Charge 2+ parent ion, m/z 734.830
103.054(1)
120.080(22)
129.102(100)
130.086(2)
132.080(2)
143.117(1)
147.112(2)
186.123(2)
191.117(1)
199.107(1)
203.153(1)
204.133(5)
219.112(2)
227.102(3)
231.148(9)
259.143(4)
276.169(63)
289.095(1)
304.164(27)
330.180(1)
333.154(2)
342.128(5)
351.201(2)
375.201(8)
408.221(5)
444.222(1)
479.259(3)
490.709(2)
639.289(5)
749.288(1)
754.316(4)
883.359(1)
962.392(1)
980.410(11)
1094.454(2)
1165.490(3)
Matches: {"[Carbamidomethyl]-VFANPEDC[Carbamidomethyl]AGFGK": "75%"}
Measured neutral mass: 1467.645 Da
Assignments: 120.08 immonium F, 129.10 a1, 130.09 y1-NH3, 147.11 y1, 186.12 y2-H2O, 191.12 internal FA-CO, 199.11 internal PE-CO, 204.13 y2, 219.11 internal FA, 227.10 internal PE, 276.17 a2, 289.10 internal C[Carbamidomethyl]AG, 304.16 b2, 333.15 internal FAN, 342.13 internal PED, 351.20 y3, 375.20 b3, 408.22 y4, 479.26 y5, 490.71 y9²⁺, 639.29 y6, 754.32 y7, 883.36 y8, 962.39 y9-H2O, 980.41 y9, 1094.45 y10, 1165.49 y11

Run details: Proteolytic enzyme: trypsin. The experiment used HCD for fragmentation.